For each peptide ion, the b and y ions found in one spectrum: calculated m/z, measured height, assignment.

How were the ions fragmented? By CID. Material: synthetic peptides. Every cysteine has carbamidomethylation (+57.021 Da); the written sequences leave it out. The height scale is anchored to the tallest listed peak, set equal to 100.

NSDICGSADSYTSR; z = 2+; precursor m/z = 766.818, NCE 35
mz:262.151 ab:3 = y2
mz:317.109 ab:17 = b3
mz:363.199 ab:12 = y3
mz:400.183 ab:1 = y7²⁺
mz:430.193 ab:21 = b4
mz:472.209 ab:1 = y9²⁺
mz:526.262 ab:10 = y4
mz:552.225 ab:8 = y10²⁺
mz:590.224 ab:13 = b5
mz:608.767 ab:4 = y11²⁺
mz:613.294 ab:19 = y5
mz:647.245 ab:4 = b6
mz:666.280 ab:8 = y12²⁺
mz:709.796 ab:8 = y13²⁺
mz:728.321 ab:27 = y6
mz:734.277 ab:10 = b7
mz:799.358 ab:23 = y7
mz:805.315 ab:7 = b8
mz:886.390 ab:16 = y8
mz:920.341 ab:9 = b9
mz:943.412 ab:63 = y9
mz:1007.373 ab:4 = b10
mz:1103.442 ab:100 = y10
mz:1170.437 ab:7 = b11
mz:1216.526 ab:13 = y11
mz:1271.484 ab:4 = b12
mz:1331.553 ab:8 = y12
mz:1358.516 ab:2 = b13
mz:1418.585 ab:1 = y13

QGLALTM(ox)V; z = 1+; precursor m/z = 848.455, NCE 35
mz:265.122 ab:16 = y2
mz:299.171 ab:4 = b3
mz:366.169 ab:100 = y3
mz:370.208 ab:10 = b4
mz:479.253 ab:59 = y4
mz:483.293 ab:31 = b5
mz:550.291 ab:53 = y5
mz:584.340 ab:35 = b6
mz:663.375 ab:22 = y6
mz:720.396 ab:5 = y7
mz:731.376 ab:59 = b7

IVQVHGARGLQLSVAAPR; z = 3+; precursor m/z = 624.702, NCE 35
mz:213.160 ab:5 = b2
mz:257.161 ab:1 = y5²⁺
mz:272.172 ab:2 = y2
mz:341.218 ab:18 = b3
mz:343.209 ab:3 = y3
mz:353.206 ab:1 = b7²⁺
mz:357.219 ab:1 = y7²⁺
mz:414.246 ab:17 = y4
mz:421.248 ab:1 = y8²⁺
mz:431.256 ab:3 = b8²⁺
mz:440.287 ab:5 = b4
mz:506.301 ab:2 = y10²⁺
mz:513.314 ab:12 = y5
mz:516.309 ab:7 = b10²⁺
mz:577.346 ab:11 = b5
mz:580.338 ab:28 = b11²⁺
mz:584.352 ab:4 = y11²⁺
mz:600.346 ab:16 = y6
mz:619.870 ab:3 = y12²⁺
mz:634.367 ab:2 = b6
mz:636.880 ab:9 = b12²⁺
mz:648.381 ab:55 = y13²⁺
mz:680.396 ab:9 = b13²⁺
mz:705.404 ab:1 = b7
mz:713.430 ab:9 = y7
mz:716.910 ab:100 = y14²⁺
mz:729.931 ab:4 = b14²⁺
mz:765.449 ab:5 = b15²⁺
mz:766.444 ab:53 = y15²⁺
mz:800.968 ab:4 = b16²⁺
mz:830.474 ab:70 = y16²⁺
mz:841.489 ab:6 = y8
mz:849.494 ab:2 = b17²⁺
mz:861.505 ab:1 = b8
mz:880.008 ab:3 = y17²⁺
mz:918.527 ab:1 = b9
mz:954.573 ab:1 = y9
mz:1011.595 ab:1 = y10
mz:1031.611 ab:2 = b10
mz:1159.669 ab:1 = b11
mz:1167.696 ab:1 = y11
mz:1272.754 ab:1 = b12
mz:1359.786 ab:1 = b13

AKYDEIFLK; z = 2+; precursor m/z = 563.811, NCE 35
mz:200.139 ab:11 = b2
mz:260.197 ab:2 = y2
mz:304.140 ab:1 = b5²⁺
mz:325.200 ab:1 = y5²⁺
mz:363.203 ab:5 = b3
mz:407.265 ab:5 = y3
mz:464.245 ab:1 = y7²⁺
mz:478.230 ab:6 = b4
mz:490.758 ab:1 = b8²⁺
mz:520.349 ab:9 = y4
mz:528.292 ab:16 = y8²⁺
mz:607.272 ab:4 = b5
mz:649.392 ab:11 = y5
mz:720.356 ab:4 = b6
mz:764.419 ab:20 = y6
mz:867.425 ab:5 = b7
mz:927.482 ab:100 = y7
mz:980.509 ab:10 = b8
mz:1055.577 ab:1 = y8

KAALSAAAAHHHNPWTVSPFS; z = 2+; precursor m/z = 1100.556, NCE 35
mz:350.171 ab:5 = y3
mz:384.261 ab:1 = b4
mz:437.203 ab:8 = y4
mz:471.293 ab:1 = b5
mz:515.283 ab:1 = b11²⁺
mz:536.271 ab:2 = y5
mz:542.330 ab:2 = b6
mz:586.280 ab:1 = y10²⁺
mz:613.367 ab:5 = b7
mz:637.319 ab:2 = y6
mz:640.834 ab:9 = b13²⁺
mz:684.404 ab:7 = b8
mz:689.360 ab:3 = b14²⁺
mz:723.339 ab:1 = y12²⁺
mz:755.441 ab:11 = b9
mz:758.858 ab:1 = y13²⁺
mz:782.400 ab:15 = b15²⁺
mz:794.376 ab:1 = y14²⁺
mz:829.895 ab:1 = y15²⁺
mz:832.924 ab:13 = b16²⁺
mz:865.413 ab:2 = y16²⁺
mz:882.458 ab:79 = b17²⁺
mz:892.500 ab:23 = b10
mz:908.929 ab:5 = y17²⁺
mz:920.451 ab:44 = y8
mz:925.974 ab:60 = b18²⁺
mz:965.471 ab:7 = y18²⁺
mz:974.500 ab:7 = b19²⁺
mz:1000.990 ab:9 = y19²⁺
mz:1029.559 ab:27 = b11
mz:1034.494 ab:11 = y9
mz:1036.508 ab:13 = y20²⁺
mz:1048.035 ab:54 = b20²⁺
mz:1166.618 ab:31 = b12
mz:1171.553 ab:15 = y10
mz:1280.661 ab:100 = b13
mz:1308.612 ab:17 = y11
mz:1377.714 ab:3 = b14
mz:1445.671 ab:14 = y12
mz:1516.708 ab:10 = y13
mz:1563.793 ab:13 = b15
mz:1587.745 ab:9 = y14
mz:1658.782 ab:5 = y15
mz:1664.840 ab:2 = b16
mz:1729.819 ab:3 = y16
mz:1763.909 ab:16 = b17
mz:1816.851 ab:4 = y17
mz:1850.941 ab:3 = b18
mz:1929.935 ab:1 = y18

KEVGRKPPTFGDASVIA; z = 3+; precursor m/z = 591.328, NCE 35
mz:203.139 ab:3 = y2
mz:258.145 ab:1 = b2
mz:302.207 ab:1 = y3
mz:349.719 ab:1 = b6²⁺
mz:357.213 ab:1 = b3
mz:389.239 ab:1 = y4
mz:414.235 ab:1 = b4
mz:446.772 ab:1 = b8²⁺
mz:460.277 ab:1 = y5
mz:497.296 ab:1 = b9²⁺
mz:570.336 ab:1 = b5
mz:570.830 ab:1 = b10²⁺
mz:599.341 ab:1 = b11²⁺
mz:601.824 ab:1 = y12²⁺
mz:632.325 ab:1 = y7
mz:656.854 ab:3 = b12²⁺
mz:692.373 ab:1 = b13²⁺
mz:698.431 ab:1 = b6
mz:708.386 ab:1 = y14²⁺
mz:735.889 ab:7 = b14²⁺
mz:757.920 ab:1 = y15²⁺
mz:785.423 ab:100 = b15²⁺
mz:795.484 ab:1 = b7
mz:822.441 ab:3 = y16²⁺
mz:841.965 ab:29 = b16²⁺
mz:880.441 ab:1 = y9
mz:892.536 ab:1 = b8
mz:993.584 ab:1 = b9
mz:1074.547 ab:1 = y11

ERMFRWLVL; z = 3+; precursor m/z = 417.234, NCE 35
mz:132.102 ab:5 = y1
mz:209.099 ab:1 = b3²⁺
mz:231.170 ab:2 = y2
mz:286.151 ab:3 = b2
mz:344.254 ab:1 = y3
mz:360.684 ab:4 = b5²⁺
mz:417.191 ab:1 = b3
mz:417.255 ab:1 = y6²⁺
mz:453.724 ab:1 = b6²⁺
mz:510.266 ab:10 = b7²⁺
mz:559.800 ab:100 = b8²⁺
mz:560.826 ab:12 = y8²⁺
mz:564.260 ab:1 = b4
mz:686.435 ab:1 = y5
mz:720.361 ab:1 = b5
mz:833.503 ab:1 = y6